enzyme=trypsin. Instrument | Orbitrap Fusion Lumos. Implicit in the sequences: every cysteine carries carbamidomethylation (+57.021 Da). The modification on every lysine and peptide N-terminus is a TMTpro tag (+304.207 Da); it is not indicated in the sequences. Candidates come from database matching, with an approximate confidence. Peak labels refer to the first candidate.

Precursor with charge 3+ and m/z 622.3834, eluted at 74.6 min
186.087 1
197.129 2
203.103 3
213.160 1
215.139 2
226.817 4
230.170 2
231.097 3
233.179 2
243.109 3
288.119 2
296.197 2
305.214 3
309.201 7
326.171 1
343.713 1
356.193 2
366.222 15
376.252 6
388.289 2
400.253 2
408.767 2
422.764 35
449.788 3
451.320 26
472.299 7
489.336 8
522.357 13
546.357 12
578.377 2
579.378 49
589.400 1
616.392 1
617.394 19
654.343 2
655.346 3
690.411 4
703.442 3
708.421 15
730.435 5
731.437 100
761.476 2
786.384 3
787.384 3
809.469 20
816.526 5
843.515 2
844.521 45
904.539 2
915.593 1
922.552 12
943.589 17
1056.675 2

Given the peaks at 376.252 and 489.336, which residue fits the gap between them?
A gap of 113.084 fits leucine or isoleucine (L/I), residue mass 113.084.

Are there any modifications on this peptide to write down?
No, none to report.

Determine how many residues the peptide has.
13 amino acid residues.

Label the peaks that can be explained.
mz,ion
731.437,b5
579.378,y3
844.521,b6
451.320,y1
809.469,y5
617.394,b4
943.589,b7
708.421,y4
522.357,y2
922.552,y6
546.357,b3
489.336,b2
376.252,b1
816.526,a6
690.411,y4-H2O
243.109,internal GAN
203.103,internal TE-CO
231.097,internal TE
703.442,a5
305.214,intact tag
904.539,y6-H2O
288.119,internal TEG
1056.675,b8
197.129,internal LT-H2O
215.139,internal LT
356.193,internal LGAN
186.087,internal AN
213.160,internal LV
589.400,a4
915.593,a7

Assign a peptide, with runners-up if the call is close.
ALGANLVLTEGAK
Estimated confidence: 0.99

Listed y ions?
y1, y2, y3, y4, y5 and y6.